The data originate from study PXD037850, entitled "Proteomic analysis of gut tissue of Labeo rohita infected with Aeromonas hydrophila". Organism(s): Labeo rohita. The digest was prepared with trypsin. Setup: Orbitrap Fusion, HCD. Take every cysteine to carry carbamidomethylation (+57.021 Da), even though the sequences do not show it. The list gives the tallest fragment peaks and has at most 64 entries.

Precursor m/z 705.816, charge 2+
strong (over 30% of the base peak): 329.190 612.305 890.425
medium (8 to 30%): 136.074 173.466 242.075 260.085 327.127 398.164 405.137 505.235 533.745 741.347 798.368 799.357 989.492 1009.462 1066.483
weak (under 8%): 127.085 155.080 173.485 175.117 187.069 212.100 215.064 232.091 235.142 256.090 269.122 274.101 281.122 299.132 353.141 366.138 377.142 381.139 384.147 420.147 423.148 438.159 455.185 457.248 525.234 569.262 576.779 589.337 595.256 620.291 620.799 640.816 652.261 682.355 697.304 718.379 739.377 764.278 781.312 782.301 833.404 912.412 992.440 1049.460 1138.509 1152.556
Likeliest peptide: EGSAGPNGEPGEPGR
Estimated probability: 99%
Chemical formula: C56H87N19O24
Explained intensity: 57%
Bonds covered: 10 of 14
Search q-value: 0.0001
Source protein: Tryptophan 2,3-dioxygenase (TDO2, A0A498NRY6)
Location: 724-738
Marked peaks: 127.085 [int. GP-CO], 155.080 [int. GP], 175.117 [y1], 187.069 [b2], 212.100 [int. PN], 256.090 [b3-H2O], 269.122 [int. GPN], 274.101 [b3], 327.127 [b4-H2O], 329.190 [y3], 384.147 [b5-H2O], 398.164 [int. PNGE], 505.235 [y10 2+], 525.234 [y11-NH3 2+], 533.745 [y11 2+], 569.262 [y12 2+], 612.305 [y6], 652.261 [b8-H2O], 741.347 [y7], 781.312 [b9-H2O], 798.368 [y8], 912.412 [y9], 992.440 [y10-NH3], 1009.462 [y10], 1049.460 [y11-NH3], 1066.483 [y11]